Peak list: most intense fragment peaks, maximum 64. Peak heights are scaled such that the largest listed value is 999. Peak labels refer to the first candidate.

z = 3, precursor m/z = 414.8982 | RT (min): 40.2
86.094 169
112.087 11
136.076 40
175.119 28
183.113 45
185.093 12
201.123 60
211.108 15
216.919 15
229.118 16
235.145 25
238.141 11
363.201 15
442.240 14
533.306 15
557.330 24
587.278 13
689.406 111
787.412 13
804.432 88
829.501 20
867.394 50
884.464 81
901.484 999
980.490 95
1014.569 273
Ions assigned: 901.484 -> y8, 1014.569 -> y9, 86.094 -> imm L/I, 689.406 -> y6, 804.432 -> y7, 884.464 -> y8-NH3, 201.123 -> a2, 175.119 -> y1, 557.330 -> y10^2, 229.118 -> b2, 363.201 -> y3, 211.108 -> b2-H2O, 533.306 -> y5, 442.240 -> y8-H2O^2, 787.412 -> y7-NH3, 112.087 -> imm R-NH3
Possible sequences:
- EVLPDRVATSR	99%
Calculated monoisotopic mass: 1241.6728 Da
Error: -0.0 ppm
Intensity explained: 86%
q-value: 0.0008
Protein match: Spindlin-1 (SPIN1, Q9Y657)
Observed mass: 1241.673 Da

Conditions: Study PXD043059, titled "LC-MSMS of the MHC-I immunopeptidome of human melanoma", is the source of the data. The sample material stems from Homo sapiens. The sample: extract: MHC class I immunoprecipitated peptides. The peptides went into the measurement without being digested by a protease. Instrument of acquisition: orbitrap.